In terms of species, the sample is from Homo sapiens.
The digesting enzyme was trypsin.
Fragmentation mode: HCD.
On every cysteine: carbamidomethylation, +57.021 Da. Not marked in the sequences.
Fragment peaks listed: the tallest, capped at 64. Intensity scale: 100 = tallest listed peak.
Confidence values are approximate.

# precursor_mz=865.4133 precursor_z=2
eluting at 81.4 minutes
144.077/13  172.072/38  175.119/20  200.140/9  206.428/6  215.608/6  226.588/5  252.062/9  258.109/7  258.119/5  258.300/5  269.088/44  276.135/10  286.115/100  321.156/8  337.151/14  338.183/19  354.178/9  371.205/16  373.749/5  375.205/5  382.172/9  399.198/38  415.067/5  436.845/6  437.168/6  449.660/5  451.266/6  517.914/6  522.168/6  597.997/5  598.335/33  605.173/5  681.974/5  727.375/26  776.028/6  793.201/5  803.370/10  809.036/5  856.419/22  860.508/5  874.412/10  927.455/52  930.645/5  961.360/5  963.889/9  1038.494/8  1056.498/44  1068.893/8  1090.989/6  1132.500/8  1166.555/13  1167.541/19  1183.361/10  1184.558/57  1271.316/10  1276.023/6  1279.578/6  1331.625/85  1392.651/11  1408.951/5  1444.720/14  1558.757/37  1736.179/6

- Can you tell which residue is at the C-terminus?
  Arginine, R.

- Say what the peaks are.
  175.119	y1
338.183	y2
451.266	y3
598.335	y4
727.375	y5
856.419	y6
927.455	y7
1056.498	y8
1184.558	y9
1331.625	y10
1444.720	y11
1558.757	y12
172.072	b1
286.115	b2
399.198	b3
803.370	b6
874.412	b7
1132.500	b9
1279.578	b10
1392.651	b11
321.156	y2-NH3
1038.494	y8-H2O
1166.555	y9-H2O
1167.541	y9-NH3
269.088	b2-NH3
382.172	b3-NH3
144.077	a1
258.119	a2
371.205	a3
258.109	internal-QE
276.135	internal-FQ
375.205	internal-NLF

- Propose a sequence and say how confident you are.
  (+43.01)-QNLFQEAEEFLYR
Posterior probability: 0.99